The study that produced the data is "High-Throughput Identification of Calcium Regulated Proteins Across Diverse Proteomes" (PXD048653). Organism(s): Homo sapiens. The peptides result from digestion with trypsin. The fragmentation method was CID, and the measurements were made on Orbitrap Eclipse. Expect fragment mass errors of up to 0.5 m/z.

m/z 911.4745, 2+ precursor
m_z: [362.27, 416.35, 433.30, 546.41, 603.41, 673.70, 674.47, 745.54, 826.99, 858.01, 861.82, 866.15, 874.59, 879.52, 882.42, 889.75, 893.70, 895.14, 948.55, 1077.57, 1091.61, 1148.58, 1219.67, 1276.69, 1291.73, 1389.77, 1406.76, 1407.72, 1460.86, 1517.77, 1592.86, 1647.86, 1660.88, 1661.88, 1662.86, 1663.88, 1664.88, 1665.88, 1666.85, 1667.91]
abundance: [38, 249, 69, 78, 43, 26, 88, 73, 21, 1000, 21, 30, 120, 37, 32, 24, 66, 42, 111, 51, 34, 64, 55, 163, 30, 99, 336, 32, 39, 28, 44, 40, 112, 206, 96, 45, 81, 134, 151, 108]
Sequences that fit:
1. [TMTpro]-GALGAAEGC[Carbamidomethyl]SLDGLAR | 0.99
PTMs: a TMTpro tag on the N-terminus and carbamidomethylation on C9 | Formula: C69[13C]7H129N21[15N]2O26S | Theoretical neutral mass: 1820.9375 Da | Precursor error: -1.7 ppm | Bonds covered: 11 of 15 | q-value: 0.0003 | Species: Homo sapiens | Measured neutral mass: 1820.934 Da | Stretches of unproven order: G8-C9, S10-L11, G13-A15
Peak assignments: {"362.27": "b_1", "416.35": "y_4", "433.30": "b_2", "546.41": "b_3", "603.41": "b_4", "674.47": "b_5", "745.54": "b_6", "874.59": "b_7", "948.55": "y_9", "1077.57": "y_10", "1091.61": "b_9", "1148.58": "y_11", "1219.67": "y_12", "1276.69": "y_13", "1291.73": "b_11", "1389.77": "y_14", "1406.76": "b_12", "1407.72": "b_12 iso1", "1460.86": "y_15", "1647.86": "b_15"}